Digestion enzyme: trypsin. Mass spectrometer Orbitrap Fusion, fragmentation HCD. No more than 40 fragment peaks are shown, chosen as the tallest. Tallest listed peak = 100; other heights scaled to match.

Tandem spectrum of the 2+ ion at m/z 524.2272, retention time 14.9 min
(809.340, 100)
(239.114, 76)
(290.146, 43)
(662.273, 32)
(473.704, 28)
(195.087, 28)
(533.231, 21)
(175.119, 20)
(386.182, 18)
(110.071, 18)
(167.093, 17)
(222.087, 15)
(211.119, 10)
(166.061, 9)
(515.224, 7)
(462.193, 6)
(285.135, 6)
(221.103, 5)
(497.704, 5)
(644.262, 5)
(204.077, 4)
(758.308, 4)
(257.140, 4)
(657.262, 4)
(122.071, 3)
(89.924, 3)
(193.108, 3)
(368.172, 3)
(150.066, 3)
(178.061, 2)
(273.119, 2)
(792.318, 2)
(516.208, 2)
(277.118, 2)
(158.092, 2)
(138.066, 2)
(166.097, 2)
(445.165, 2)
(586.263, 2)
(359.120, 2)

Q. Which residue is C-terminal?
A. Arginine (R).

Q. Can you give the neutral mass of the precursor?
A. 1046.440 Da, the result of (m/z minus 1.00728) times 2.

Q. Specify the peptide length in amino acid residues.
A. Its length is 9 residues.

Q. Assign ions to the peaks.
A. y7 (809.340); b2 (239.114); y2 (290.146); y6 (662.273); y8²⁺ (473.704); y5 (533.231); y1 (175.119); b3 (386.182); imm(H) (110.071); a2 (211.119); b4 (515.224); y4 (462.193); int HF (285.135); b2-H2O (221.103); y6-H2O (644.262); b7 (758.308); int HF-CO (257.140); b3-H2O (368.172); y2-NH3 (273.119); y7-NH3 (792.318); y5-NH3 (516.208); int FE (277.118); y1-NH3 (158.092); y4-NH3 (445.165); b5 (586.263); int AGDD (359.120)

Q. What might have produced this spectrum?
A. THFEAGDDR
Assignment confidence: very strong, 99%

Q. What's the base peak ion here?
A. m/z: 809.340 | Ion: y7 | Description: the last 7 residues (FEAGDDR), charge 1+

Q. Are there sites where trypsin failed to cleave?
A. None.

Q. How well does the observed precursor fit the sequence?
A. Since the calculated m/z is 524.2281, the error works out to -1.8 ppm.